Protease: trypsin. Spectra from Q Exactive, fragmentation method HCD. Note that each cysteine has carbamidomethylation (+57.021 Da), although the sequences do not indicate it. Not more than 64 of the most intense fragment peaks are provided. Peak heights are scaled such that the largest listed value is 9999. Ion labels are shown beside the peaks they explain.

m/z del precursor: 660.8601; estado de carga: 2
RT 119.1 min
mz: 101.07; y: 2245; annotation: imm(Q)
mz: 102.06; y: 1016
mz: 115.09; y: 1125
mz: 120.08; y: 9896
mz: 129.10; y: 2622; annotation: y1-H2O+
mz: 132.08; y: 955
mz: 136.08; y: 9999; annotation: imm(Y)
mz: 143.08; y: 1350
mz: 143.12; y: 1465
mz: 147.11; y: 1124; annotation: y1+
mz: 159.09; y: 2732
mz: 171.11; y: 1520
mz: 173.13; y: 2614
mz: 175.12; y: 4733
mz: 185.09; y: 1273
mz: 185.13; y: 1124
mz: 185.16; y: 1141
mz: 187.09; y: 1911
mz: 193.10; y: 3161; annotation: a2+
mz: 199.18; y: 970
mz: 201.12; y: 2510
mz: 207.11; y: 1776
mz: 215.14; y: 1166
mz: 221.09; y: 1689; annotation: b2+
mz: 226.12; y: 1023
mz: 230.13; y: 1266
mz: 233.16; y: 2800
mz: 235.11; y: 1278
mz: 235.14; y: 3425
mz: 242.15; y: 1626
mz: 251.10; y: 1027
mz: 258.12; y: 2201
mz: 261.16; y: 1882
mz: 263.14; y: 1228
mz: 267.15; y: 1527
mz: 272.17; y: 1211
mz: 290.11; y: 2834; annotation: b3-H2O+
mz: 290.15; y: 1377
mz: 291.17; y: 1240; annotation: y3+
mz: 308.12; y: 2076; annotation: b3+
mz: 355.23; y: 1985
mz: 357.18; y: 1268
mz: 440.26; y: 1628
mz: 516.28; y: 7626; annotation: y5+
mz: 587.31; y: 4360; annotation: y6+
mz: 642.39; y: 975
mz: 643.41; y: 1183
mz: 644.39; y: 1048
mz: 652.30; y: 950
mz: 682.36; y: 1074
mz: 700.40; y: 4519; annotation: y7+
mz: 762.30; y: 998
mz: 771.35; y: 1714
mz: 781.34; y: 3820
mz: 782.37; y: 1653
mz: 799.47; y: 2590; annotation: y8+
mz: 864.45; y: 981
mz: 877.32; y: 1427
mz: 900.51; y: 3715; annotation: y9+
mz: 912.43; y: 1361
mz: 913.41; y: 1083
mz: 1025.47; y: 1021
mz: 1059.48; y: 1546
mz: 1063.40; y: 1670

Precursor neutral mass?
The value is 1319.706 Da, the product of (m/z − 1.00728) and 2.

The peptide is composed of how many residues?
Residue count: 13.

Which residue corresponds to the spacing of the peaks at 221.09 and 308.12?
The two peaks differ by 87.03; this matches serine (S), residue mass 87.03.

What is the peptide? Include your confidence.
GYSLTVLAPQGSK
Confidence: secure, 99%
Close rivals: none